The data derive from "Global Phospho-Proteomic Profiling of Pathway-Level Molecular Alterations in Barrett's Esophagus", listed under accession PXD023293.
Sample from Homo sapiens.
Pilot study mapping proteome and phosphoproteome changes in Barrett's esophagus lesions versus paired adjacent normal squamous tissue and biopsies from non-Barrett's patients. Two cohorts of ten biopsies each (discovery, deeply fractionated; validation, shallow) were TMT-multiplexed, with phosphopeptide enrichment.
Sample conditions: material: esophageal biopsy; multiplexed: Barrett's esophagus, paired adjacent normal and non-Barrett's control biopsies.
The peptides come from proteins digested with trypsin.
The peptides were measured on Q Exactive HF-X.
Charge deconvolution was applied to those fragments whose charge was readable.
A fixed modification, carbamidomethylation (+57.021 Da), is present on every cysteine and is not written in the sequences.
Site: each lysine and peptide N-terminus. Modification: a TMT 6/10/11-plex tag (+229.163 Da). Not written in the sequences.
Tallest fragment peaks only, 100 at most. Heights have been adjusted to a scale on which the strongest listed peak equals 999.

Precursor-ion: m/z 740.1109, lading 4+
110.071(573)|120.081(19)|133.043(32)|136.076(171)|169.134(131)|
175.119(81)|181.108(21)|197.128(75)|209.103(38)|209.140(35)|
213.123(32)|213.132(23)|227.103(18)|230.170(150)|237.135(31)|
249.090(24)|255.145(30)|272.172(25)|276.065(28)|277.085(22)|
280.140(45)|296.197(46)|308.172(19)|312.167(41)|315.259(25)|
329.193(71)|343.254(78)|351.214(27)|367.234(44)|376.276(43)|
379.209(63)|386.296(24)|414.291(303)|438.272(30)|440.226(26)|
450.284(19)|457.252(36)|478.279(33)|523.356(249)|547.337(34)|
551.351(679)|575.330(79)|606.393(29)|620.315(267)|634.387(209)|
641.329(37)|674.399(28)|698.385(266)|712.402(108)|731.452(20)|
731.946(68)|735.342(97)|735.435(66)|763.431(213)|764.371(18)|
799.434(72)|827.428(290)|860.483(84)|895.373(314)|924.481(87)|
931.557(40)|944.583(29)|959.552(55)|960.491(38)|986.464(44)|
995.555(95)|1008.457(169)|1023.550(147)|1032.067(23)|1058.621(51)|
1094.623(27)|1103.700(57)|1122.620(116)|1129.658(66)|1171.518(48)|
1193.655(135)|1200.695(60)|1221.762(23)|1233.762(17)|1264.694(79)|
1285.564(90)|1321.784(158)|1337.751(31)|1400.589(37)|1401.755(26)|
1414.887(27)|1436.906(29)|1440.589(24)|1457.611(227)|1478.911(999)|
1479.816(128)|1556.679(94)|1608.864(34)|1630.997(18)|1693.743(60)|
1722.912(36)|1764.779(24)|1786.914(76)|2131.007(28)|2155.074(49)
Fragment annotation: immonium H (110.071); immonium C(cam) (133.043); immonium Y (136.076); int PV-CO (169.134); y1 (175.119); int AH-CO (181.108); int PV (197.128); int AH (209.103); int HV-CO (209.140); int EP (227.103); intact tag (230.170); int HV (237.135); int M[Oxidation]E-CO (249.090); y2-NH3 (255.145); y2 (272.172); int CD (276.065); int M[Oxidation]E (277.085); int AAH (280.140); int PVV (296.197); int AHV (308.172); y3-NH3 (312.167); a1 (315.259); y3 (329.193); b1 (343.254); int PVVA (367.234); int VAAH (379.209); a2 (386.296); b2 (414.291); int PVVAA (438.272); y4-NH3 (440.226); y4 (457.252); a3 (523.356); b3 (551.351); int PVVAAH (575.330); y5 (620.315); b4-CH4SO (634.387); b4 (698.385); y6 (735.342); b5-CH4SO (763.431); a5 (799.434); b5 (827.428); b6-CH4SO (860.483); y7 (895.373); b6 (924.481); b7-CH4SO (959.552); a7 (995.555); y8 (1008.457); b7 (1023.550); b8-CH4SO (1058.621); a8 (1094.623); b8 (1122.620); b9-CH4SO (1129.658); y9 (1171.518); b9 (1193.655); b10-CH4SO (1200.695); b10 (1264.694); y10 (1285.564); b11-CH4SO (1337.751); y11 (1400.589); b11 (1401.755); y12-NH3 (1440.589); y12 (1457.611); y13 (1556.679); b14-CH4SO (1608.864); y14 (1693.743); b15-CH4SO (1722.912); y15 (1764.779); b15 (1786.914); y19 (2131.007)
Assignment: LAHM[Oxidation]EPVVAAHVGDNYLCDYQGPR - 0.99
Modifications: oxidation on M4 | Mass error: -0.6 ppm | Share of listed intensity explained: 76% | Bonds covered: 23 of 23 | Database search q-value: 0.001 | Protein: Haloacid dehalogenase-like hydrolase domain-containing protein 3 (HDHD3, Q9BSH5) | Position in protein: 179-202 | Protein's organism: Homo sapiens